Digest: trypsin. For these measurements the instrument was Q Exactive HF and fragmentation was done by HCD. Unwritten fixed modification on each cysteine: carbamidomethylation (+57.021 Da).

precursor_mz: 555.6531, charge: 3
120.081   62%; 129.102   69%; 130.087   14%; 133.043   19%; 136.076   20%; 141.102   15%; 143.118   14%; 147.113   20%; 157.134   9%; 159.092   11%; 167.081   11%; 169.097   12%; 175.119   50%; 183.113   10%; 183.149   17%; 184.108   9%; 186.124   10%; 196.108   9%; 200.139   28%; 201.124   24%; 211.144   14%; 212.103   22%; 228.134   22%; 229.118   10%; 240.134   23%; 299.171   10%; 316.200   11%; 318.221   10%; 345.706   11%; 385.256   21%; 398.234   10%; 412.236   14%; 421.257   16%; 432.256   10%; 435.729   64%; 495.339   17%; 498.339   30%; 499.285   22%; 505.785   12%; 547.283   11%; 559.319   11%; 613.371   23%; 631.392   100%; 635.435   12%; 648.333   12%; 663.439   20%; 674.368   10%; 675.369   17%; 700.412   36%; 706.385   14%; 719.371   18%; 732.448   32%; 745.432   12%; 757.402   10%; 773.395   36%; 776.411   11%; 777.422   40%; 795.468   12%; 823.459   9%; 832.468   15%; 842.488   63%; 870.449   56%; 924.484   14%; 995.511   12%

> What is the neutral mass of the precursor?
In daltons, 1663.937, from (m/z − 1.00728) × 3.

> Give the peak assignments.
175.12 y1; 421.26 y3; 631.39 y5; 316.20 y5++; 745.43 y6; 842.49 y7; 495.34 b4; 663.44 b6; 823.46 b7; 412.24 b7++; 635.44 a6; 795.47 a7; 120.08 immonium F; 133.04 immonium C(cam)

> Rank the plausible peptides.
KRPLPACPNPLFVR
Estimated confidence: 99%
Lower-ranked matches: none close